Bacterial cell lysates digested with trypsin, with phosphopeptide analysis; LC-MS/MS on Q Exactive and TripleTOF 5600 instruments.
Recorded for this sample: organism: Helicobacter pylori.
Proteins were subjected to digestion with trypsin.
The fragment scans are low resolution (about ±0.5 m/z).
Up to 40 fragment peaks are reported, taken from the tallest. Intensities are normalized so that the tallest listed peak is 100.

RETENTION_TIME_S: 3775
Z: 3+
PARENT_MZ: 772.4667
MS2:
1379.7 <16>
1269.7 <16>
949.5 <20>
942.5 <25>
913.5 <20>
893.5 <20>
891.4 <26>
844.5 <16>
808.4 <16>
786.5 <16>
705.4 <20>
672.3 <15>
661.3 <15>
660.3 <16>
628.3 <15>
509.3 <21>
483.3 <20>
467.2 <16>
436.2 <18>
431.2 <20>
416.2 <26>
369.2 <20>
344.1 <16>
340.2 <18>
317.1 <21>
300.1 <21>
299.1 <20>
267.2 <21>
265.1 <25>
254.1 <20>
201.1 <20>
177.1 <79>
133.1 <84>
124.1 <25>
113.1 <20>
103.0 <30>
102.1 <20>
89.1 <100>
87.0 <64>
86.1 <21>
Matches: {"IQTITAQTHKRPKLAVILVGK": "probable"}
Modified residues: none
Precursor mass error: -18.6 ppm
Backbone bonds with an ion: 2 of 20
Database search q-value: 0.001
Source protein: Bifunctional protein FolD (folD, A0A2T6VS18)
Protein positions: 28-48
Species: Helicobacter pylori
Neutral mass: 2314.378 Da
Residues the ladder does not order: I1-V16, L18-K21
Ions assigned: immonium L/I (86.1); y5²⁺ (265.1); y4 (416.2); b6 or y6 (628.3); b15²⁺ or y15²⁺ (844.5)